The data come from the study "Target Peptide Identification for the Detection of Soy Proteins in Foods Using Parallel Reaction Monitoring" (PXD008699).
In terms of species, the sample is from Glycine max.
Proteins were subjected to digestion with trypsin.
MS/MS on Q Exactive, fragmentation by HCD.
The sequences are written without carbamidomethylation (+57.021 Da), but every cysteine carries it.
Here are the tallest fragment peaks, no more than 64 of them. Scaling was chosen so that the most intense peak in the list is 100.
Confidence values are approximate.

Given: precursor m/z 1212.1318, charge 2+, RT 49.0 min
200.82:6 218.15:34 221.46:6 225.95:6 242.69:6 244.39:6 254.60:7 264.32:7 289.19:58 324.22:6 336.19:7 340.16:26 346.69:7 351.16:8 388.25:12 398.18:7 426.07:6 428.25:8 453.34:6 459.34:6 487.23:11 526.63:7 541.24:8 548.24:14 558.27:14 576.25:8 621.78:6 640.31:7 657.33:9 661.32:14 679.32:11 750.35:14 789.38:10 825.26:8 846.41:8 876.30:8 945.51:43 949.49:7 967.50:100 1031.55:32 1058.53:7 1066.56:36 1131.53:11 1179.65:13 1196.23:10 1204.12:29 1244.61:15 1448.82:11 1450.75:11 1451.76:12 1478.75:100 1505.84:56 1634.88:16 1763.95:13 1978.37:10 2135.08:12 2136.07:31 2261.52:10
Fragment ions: none
Call: unassigned